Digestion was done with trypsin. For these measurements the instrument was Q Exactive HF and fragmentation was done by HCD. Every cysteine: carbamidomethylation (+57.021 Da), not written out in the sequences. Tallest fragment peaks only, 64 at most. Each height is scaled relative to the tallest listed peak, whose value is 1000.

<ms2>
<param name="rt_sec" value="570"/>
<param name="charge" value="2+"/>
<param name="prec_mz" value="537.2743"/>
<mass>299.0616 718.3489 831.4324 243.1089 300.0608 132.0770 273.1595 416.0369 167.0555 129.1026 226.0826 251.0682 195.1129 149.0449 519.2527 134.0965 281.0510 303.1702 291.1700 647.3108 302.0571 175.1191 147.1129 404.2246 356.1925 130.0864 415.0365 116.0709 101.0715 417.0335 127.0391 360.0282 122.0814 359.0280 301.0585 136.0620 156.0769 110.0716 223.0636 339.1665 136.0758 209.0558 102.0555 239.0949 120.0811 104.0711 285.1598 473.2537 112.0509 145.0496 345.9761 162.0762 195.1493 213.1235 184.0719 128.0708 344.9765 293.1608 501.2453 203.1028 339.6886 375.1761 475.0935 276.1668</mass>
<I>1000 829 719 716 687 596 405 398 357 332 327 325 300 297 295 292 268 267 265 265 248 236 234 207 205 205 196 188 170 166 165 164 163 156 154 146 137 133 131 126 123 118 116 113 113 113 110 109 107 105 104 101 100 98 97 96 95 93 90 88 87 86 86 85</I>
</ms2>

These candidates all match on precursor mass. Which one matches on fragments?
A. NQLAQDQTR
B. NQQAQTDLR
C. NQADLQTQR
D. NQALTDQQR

A

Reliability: confident
Interpreted peaks:
immonium Q 101.0715
y1 175.1191
b2-NH3 226.0826
b2 243.1089
y2 276.1668
b3-NH3 339.1665
b3 356.1925
y3 404.2246
y4-H2O 501.2453
y4 519.2527
y5 647.3108
y6 718.3489
y7 831.4324